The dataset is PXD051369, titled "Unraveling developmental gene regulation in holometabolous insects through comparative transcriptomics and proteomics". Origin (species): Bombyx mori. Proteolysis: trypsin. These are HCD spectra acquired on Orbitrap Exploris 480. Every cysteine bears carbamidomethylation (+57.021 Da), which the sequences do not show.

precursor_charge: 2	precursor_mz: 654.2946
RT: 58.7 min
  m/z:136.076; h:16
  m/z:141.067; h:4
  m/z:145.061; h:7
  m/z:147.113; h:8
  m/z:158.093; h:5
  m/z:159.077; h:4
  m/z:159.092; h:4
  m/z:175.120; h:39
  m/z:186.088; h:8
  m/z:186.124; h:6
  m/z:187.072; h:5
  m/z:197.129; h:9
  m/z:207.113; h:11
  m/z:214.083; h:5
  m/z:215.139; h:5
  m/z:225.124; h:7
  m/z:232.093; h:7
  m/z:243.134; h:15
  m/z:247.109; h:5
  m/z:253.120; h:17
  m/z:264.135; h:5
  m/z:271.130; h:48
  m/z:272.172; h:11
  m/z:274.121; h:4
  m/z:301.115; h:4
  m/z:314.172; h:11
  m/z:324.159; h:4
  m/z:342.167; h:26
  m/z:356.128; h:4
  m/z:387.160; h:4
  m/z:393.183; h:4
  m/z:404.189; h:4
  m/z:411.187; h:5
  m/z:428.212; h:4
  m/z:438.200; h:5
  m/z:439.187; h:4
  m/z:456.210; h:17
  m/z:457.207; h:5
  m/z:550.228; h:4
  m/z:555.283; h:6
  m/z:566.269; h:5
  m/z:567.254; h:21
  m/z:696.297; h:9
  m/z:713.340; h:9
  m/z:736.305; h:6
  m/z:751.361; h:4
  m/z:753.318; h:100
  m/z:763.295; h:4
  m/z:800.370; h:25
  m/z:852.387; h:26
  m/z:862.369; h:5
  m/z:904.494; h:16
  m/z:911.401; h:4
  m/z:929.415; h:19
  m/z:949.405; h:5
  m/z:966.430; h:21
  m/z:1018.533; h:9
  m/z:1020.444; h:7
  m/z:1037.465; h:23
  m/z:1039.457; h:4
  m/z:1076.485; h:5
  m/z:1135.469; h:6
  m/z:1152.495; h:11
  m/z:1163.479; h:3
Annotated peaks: 136.076 = immonium Y; 158.093 = y1-17; 159.077 = int DA-28; 175.120 = y1; 186.088 = int AN; 187.072 = int DA; 243.134 = a2; 253.120 = b2-18; 271.130 = b2; 301.115 = int DAN; 314.172 = a3; 324.159 = b3-18; 342.167 = b3; 387.160 = y3-17; 404.189 = y3; 428.212 = a4; 438.200 = b4-18; 439.187 = b4-17; 456.210 = b4; 550.228 = y4-17; 555.283 = b5; 567.254 = y4; 696.297 = y5; 753.318 = y6; 852.387 = y7; 949.405 = y8-17; 966.430 = y8; 1020.444 = y9-17; 1037.465 = y9; 1135.469 = y10-17; 1152.495 = y10
Potential peptides:
1) [Acetyl]-LDANVGEYNDR [0.80]
Observed mass: 1306.575 Da